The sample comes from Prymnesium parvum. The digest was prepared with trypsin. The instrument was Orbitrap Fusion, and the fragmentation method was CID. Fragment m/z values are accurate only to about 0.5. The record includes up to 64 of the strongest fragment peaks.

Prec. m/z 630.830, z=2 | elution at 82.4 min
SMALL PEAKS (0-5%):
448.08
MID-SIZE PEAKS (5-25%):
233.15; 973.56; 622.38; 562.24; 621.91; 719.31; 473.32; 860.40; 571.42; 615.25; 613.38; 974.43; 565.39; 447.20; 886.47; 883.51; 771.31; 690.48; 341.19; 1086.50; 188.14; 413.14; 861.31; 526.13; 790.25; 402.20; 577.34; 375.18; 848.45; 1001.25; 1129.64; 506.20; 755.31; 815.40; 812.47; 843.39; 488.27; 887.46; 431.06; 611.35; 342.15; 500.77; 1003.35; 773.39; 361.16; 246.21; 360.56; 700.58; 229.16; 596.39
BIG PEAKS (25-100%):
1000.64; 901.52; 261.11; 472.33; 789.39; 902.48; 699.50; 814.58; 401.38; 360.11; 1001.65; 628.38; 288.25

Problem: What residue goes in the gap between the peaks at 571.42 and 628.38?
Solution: That is a gap of 56.96, so it matches glycine (G) (residue mass 57.02).

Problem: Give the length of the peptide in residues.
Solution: 12 residues.

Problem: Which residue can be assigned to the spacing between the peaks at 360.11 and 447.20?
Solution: The two peaks differ by 87.09; this matches serine (S), residue mass 87.03.

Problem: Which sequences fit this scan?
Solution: MEVSDAGVAILR (99%)

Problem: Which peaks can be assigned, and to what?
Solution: y2+ (288.25) | y3+ (401.38) | y4+ (472.33) | y5+ (571.42) | y6+ (628.38) | y7+ (699.50) | y8+ (814.58) | y9+ (901.52) | y10+ (1000.64) | y10++ (500.77) | y11+ (1129.64) | y11++ (565.39) | b2+ (261.11) | b3+ (360.11) | b4+ (447.20) | b5+ (562.24) | b8+ (789.39) | b9+ (860.40) | b10+ (973.56) | b11+ (1086.50) | y6-NH3+ (611.35) | y9-H2O+ (883.51) | b6-H2O+ (615.25) | b8-H2O+ (771.31) | b9-NH3+ (843.39) | a2+ (233.15) | p-H2O++ (621.91) | y3+ 13C (402.20) | y4+ 13C (473.32) | y7+ 13C (700.58) | b8+ 13C (790.25) | y8+ 13C (815.40) | b9+ 13C (861.31) | y9+ 13C (902.48) | b10+ 13C (974.43)

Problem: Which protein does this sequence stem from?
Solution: enoyl-CoA hydratase (AB1Y20_000089, A0AB34K5D5), residues 27 to 38.

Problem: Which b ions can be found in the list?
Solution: b2, b3, b4, b5, b8, b9, b10 and b11.